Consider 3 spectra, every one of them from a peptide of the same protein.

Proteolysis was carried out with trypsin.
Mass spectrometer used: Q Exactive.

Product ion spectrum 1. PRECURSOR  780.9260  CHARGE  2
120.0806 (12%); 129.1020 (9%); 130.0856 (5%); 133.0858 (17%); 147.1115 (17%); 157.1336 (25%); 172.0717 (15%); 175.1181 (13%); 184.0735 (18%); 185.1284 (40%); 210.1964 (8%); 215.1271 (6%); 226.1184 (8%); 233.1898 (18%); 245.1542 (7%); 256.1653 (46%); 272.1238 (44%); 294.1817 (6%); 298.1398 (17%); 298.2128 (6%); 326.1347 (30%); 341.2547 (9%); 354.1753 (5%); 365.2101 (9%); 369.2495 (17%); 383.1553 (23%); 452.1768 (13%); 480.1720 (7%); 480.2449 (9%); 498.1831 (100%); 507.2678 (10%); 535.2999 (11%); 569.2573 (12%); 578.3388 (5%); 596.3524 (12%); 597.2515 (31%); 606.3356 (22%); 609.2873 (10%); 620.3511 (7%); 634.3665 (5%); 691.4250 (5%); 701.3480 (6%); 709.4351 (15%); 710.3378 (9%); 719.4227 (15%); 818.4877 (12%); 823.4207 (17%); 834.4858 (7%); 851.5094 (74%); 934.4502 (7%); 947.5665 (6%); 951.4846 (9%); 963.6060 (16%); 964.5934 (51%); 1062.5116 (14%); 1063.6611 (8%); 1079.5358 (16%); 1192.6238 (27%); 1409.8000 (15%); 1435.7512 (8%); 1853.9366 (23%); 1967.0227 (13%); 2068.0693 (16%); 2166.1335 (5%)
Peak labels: y1+ 147.11 | y5+ 596.35 | y6+ 709.44 | y8+ 851.51 | y9+ 964.59 | y10+ 1063.66 | b3+ 326.13 | b4+ 383.16 | b5+ 498.18 | b6+ 597.25 | b7+ 710.34 | b11+ 1079.54 | y1-H2O+ 129.10 | y1-NH3+ 130.09 | y8-NH3+ 834.49 | y9-NH3+ 947.57 | b5-H2O+ 480.17 | b11-NH3+ 1062.51 | a3+ 298.14 | a6+ 569.26 | internal DVG 272.12
Candidate peptides:
#1 [Gln->pyro-Glu]-QDVGDVLAALNHVVK, probability 99%
Looks chimeric with: ALAILQQTIEDAFK/2 at m/z 780.93, with b2+ 185.13 | b3+ 256.17 | y2+ 294.18 | b4+ 369.25 | y4+ 480.24 | y5+ 609.29 | y7+ 823.42 | y10+ 1192.62

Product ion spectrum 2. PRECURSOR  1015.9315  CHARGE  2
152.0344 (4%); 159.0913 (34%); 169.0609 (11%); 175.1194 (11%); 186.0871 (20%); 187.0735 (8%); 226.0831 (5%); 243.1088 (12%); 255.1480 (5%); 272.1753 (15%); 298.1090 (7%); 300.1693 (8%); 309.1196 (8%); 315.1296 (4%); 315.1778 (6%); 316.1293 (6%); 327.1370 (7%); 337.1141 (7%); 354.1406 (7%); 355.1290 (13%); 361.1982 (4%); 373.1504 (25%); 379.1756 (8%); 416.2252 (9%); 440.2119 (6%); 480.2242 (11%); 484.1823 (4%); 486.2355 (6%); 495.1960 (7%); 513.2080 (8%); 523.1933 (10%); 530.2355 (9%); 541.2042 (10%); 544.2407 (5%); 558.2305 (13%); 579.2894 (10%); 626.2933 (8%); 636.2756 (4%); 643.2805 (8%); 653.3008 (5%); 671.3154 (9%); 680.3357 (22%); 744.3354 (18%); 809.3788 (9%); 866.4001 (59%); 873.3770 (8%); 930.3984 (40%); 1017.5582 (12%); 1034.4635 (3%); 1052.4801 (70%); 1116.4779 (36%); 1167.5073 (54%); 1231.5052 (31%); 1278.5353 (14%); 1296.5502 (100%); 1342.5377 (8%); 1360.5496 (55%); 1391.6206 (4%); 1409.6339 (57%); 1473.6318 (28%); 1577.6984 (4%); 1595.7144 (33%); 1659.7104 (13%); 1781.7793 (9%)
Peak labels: y1+ 175.12 | y3+ 379.18 | y4+ 480.22 | y5+ 643.28 | y6+ 744.34 | y7+ 873.38 | y8+ 930.40 | y9+ 1116.48 | y10+ 1231.51 | y11+ 1360.55 | y12+ 1473.63 | y13+ 1659.71 | b2+ 186.09 | b3+ 243.11 | b5+ 558.23 | b6+ 671.32 | y3-CH4SO+ 315.18 | y4-CH4SO+ 416.23 | y5-CH4SO+ 579.29 | y6-CH4SO+ 680.34 | y7-CH4SO+ 809.38 | y8-CH4SO+ 866.40 | y9-CH4SO+ 1052.48 | y10-CH4SO+ 1167.51 | y11-CH4SO+ 1296.55 | y11-H2O+ 1342.54 | y12-CH4SO+ 1409.63 | y13-CH4SO+ 1595.71 | y15-CH4SO+ 1781.78 | b2-NH3+ 169.06 | b3-NH3+ 226.08 | b4-H2O+ 354.14 | b4-NH3+ 355.13 | b5-NH3+ 541.20 | b6-H2O+ 653.30 | a5+ 530.24 | internal QGE 315.13 | internal GEW 373.15 | internal GEWI 486.24 | internal WIED 544.24 | Imm-W 159.09
Candidate peptides:
#1 GQGEWIEDWGETYTGM[Oxidation]R, probability 99%

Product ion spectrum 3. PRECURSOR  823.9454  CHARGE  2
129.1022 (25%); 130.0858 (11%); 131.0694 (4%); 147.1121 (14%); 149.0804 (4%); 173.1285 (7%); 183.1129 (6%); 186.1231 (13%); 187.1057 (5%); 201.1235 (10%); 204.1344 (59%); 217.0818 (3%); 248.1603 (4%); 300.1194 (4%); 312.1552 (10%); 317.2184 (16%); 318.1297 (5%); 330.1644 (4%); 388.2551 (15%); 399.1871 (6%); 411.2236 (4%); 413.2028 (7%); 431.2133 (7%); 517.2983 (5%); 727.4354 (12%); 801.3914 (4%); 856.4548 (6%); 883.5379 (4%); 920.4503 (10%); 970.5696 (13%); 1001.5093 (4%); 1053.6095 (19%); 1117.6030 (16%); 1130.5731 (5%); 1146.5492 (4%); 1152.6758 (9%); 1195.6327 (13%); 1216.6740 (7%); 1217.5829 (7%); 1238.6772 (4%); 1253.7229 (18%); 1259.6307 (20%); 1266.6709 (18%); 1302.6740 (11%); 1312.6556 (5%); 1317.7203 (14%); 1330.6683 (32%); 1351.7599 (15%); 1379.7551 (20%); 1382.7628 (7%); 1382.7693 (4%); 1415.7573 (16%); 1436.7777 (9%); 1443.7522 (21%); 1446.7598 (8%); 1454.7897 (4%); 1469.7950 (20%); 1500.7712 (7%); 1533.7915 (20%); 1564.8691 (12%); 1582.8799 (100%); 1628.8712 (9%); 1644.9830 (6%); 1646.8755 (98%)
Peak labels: y1+ 147.11 | y2+ 204.13 | y3+ 317.22 | y4+ 388.26 | y5+ 517.30 | y7+ 727.44 | y8+ 883.54 | y9+ 970.57 | y10+ 1117.60 | y11+ 1216.67 | y12+ 1317.72 | y13+ 1446.76 | y14+ 1533.79 | b2+ 201.12 | b3+ 330.16 | b4+ 431.21 | b8+ 920.45 | b11+ 1259.63 | b12+ 1330.67 | b13+ 1443.75 | b14+ 1500.77 | y1-H2O+ 129.10 | y1-NH3+ 130.09 | y2-H2O+ 186.12 | y2-NH3+ 187.11 | y10-CH4SO+ 1053.61 | y11-CH4SO+ 1152.68 | y12-CH4SO+ 1253.72 | y13-CH4SO+ 1382.76 | y14-CH4SO+ 1469.80 | b2-H2O+ 183.11 | b3-H2O+ 312.16 | b4-H2O+ 413.20 | b8-CH4SO+ 856.45 | b11-CH4SO+ 1195.63 | b12-CH4SO+ 1266.67 | b12-H2O+ 1312.66 | b13-CH4SO+ 1379.76 | b14-CH4SO+ 1436.78 | a2+ 173.13 | a12+ 1302.67 | a13+ 1415.76 | prec+ 1646.88 | internal SE 217.08 | internal SET-H2O 300.12 | internal SET 318.13 | internal PLEA 411.22
Candidate peptides:
#1 ISETVM[Oxidation]SRPLEAIGK, probability 99%

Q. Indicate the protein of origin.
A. Prolyl endopeptidase (LOC112289886, A0A2K1JRJ6, Physcomitrium patens).

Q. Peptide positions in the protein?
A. ISETVMSRPLEAIGK (4-18), GQGEWIEDWGETYTGMR (197-213), QDVGDVLAALNHVVK (608-622).

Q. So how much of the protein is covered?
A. Coverage = 47/783 residues = 6%.